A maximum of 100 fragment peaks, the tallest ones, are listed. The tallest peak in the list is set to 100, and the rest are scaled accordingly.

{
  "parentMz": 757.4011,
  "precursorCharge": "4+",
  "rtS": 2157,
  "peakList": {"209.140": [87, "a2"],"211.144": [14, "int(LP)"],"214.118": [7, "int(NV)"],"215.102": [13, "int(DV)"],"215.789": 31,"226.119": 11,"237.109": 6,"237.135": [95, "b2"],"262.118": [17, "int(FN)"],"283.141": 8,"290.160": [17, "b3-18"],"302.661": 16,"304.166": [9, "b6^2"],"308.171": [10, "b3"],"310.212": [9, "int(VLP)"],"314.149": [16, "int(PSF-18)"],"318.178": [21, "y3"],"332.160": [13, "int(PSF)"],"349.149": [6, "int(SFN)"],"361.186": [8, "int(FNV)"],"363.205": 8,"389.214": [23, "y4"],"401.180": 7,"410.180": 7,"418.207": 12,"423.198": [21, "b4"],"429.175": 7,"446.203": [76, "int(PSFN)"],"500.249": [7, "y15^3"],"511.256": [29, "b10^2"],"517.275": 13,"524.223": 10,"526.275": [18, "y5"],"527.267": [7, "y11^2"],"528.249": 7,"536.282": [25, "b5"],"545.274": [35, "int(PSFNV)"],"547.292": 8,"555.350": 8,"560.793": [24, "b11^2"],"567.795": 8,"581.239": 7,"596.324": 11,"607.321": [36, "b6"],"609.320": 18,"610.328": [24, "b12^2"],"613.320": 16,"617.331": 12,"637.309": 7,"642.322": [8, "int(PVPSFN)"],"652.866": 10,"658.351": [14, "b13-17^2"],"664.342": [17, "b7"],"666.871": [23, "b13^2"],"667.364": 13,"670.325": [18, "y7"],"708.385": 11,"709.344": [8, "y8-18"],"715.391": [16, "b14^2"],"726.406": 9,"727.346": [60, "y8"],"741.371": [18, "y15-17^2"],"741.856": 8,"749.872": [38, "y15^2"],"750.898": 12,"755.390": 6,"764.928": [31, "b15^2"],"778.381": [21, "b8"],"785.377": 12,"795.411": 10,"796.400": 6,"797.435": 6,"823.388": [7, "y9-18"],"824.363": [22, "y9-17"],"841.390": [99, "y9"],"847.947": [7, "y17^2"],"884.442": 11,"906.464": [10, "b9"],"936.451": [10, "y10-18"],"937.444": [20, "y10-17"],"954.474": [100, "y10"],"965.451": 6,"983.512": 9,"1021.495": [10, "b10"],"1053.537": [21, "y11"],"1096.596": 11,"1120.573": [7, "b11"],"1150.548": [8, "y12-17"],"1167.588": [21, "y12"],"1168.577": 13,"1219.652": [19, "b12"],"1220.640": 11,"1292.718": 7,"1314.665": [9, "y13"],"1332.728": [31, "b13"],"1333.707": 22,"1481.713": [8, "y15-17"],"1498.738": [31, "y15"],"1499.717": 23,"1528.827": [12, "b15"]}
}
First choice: HVADLAGNKDVVLPVPSFNVLNGGSHAGNK (prob. 99%)
PTMs: none
Elemental formula: C133H212N40O41
Monoisotopic mass: 3025.5734 Da
Intensity explained: 75%
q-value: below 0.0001
Protein: Enolase (EmuJ_000514200, A0A068Y6F2)
Organism: Echinococcus multilocularis
Order taken from the database: H1-V2, P16-S17, G24-S25, G28-K30

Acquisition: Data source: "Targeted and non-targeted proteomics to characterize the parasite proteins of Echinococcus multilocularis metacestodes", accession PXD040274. Source organism: Echinococcus multilocularis. Experimental condition: material: metacestode vesicle tissue; method: nanoLC C18, Q Exactive, data-dependent label-free. The digestion used trypsin. Fragment ions were generated by HCD.